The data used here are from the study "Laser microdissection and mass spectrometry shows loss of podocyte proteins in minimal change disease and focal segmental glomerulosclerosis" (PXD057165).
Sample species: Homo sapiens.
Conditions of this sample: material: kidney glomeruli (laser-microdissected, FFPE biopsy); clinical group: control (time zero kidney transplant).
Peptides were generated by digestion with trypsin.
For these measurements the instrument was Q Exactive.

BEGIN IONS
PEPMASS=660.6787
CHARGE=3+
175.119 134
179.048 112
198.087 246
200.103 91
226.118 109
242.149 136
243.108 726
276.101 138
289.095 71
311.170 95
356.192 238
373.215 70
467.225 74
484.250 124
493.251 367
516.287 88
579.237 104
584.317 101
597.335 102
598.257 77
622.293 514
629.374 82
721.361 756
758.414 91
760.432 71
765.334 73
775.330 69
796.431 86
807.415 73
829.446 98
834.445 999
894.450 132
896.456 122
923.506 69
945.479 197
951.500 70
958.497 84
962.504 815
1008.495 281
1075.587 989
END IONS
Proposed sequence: ARDLGAPQAAAEAELAAAQR [90%]
Modified residues: none
Chemical formula: C82H138N28O29
Calculated monoisotopic mass: 1979.0185 Da
Precursor error: -2.1 ppm
Matched intensity: 11%
Cleavages seen: 8 of 19
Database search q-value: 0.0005
Protein: Laminin subunit alpha-5 (LAMA5, O15230)
Protein positions: 2328-2347
Species: Homo sapiens
Order not fixed by the main ion series: A1-A6, P7-A10, A16-Q19
Explained peaks: 175.119 (y1), 516.287 (y5), 629.374 (y6), 758.414 (y7), 829.446 (y8), 958.497 (y9), 584.317 (b6), 951.500 (b10), 894.450 (b19-H2O++), 923.506 (a10)